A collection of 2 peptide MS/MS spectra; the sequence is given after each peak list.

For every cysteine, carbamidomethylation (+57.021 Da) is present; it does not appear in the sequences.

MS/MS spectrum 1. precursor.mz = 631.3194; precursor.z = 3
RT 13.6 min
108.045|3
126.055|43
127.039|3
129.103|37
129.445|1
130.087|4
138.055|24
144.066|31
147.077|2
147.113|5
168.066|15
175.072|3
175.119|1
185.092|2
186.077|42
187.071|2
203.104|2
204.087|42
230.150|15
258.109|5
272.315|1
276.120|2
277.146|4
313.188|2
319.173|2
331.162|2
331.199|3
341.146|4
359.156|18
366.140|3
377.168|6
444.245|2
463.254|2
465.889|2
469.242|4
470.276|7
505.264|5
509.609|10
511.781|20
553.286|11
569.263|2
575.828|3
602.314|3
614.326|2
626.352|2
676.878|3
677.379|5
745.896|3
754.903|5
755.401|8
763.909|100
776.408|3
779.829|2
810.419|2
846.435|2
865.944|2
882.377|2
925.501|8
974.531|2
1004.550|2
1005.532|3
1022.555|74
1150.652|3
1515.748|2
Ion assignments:
175.119 → y(1)
319.173 → y(3)
553.286 → y(5)
277.146 → y(5)²⁺
925.501 → y(8)
463.254 → y(8)²⁺
1022.555 → y(9)
511.781 → y(9)²⁺
1150.652 → y(10)
575.828 → y(10)²⁺
626.352 → y(11)²⁺
676.878 → y(12)²⁺
175.072 → b(2)
276.120 → b(3)
377.168 → b(4)
505.264 → b(5)
602.314 → b(6)
846.435 → b(8)
974.531 → b(9)
1004.550 → y(9)-H2O
1005.532 → y(9)-NH3
258.109 → b(3)-H2O
359.156 → b(4)-H2O
147.077 → a(2)
138.055 → ox HexNAc fragment
144.066 → ox HexNAc fragment
168.066 → ox HexNAc-2H2O
186.077 → ox HexNAc-H2O
204.087 → ox HexNAc
366.140 → ox HexHexNAc
509.609 → Y0³⁺
763.909 → Y0²⁺
185.092 → internal-TT-H2O
203.104 → internal-TT
230.150 → internal-TK
313.188 → internal-TTK-H2O
331.199 → internal-TTK
470.276 → internal-KPPF
677.379 → y(12)²⁺ iso1
Peptide matches: {"SSTTKPPFKPHGSR and O-linked sugar of composition HexNAc1Hex1 (+365.132 Da), position not fixed by the fragments": "probable, 90%"}

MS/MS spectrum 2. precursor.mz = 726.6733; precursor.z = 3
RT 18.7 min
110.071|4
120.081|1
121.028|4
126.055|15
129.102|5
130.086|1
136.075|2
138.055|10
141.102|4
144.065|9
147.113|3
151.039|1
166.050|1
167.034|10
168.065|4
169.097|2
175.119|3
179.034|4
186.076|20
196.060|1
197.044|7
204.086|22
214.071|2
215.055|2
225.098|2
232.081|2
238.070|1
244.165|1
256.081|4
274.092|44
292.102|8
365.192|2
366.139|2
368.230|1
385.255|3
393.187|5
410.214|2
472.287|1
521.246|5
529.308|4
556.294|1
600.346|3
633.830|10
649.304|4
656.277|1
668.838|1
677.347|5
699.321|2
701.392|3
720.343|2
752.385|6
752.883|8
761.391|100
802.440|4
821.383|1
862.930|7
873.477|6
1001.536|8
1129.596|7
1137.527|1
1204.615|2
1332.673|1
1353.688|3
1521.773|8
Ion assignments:
175.119 → y(1)
385.255 → y(3)
472.287 → y(4)
529.308 → y(5)
600.346 → y(6)
701.392 → y(7)
802.440 → y(8)
873.477 → y(9)
1001.536 → y(10)
1129.596 → y(11)
633.830 → y(12)²⁺
1353.688 → y(13)
677.347 → y(13)²⁺
169.097 → b(2)
393.187 → b(4)
521.246 → b(5)
649.304 → b(6)
720.343 → b(7)
821.383 → b(8)
1137.527 → b(12)
368.230 → y(3)-NH3
556.294 → y(11)-H2O²⁺
668.838 → y(13)-NH3²⁺
141.102 → a(2)
365.192 → a(4)
138.055 → ox HexNAc fragment
144.065 → ox HexNAc fragment
168.065 → ox HexNAc-2H2O
186.076 → ox HexNAc-H2O
204.086 → ox HexNAc
274.092 → ox NeuAc-H2O
292.102 → ox NeuAc
366.139 → ox HexHexNAc
761.391 → Y0²⁺
862.930 → Y1²⁺
1521.773 → Y0
225.098 → internal-SH
110.071 → immonium H
Peptide matches: {"APSHQQATTAGSPLR and O-linked sugar of composition HexNAc1Hex1NeuAc1 (+656.228 Da), position not fixed by the fragments": "probable, 90%"}

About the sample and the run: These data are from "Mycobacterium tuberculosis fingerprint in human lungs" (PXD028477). Species in the dataset: Homo sapiens and Mycobacterium tuberculosis H37Rv. Enzyme used for proteolysis: trypsin. Instrument used: Q Exactive HF-X.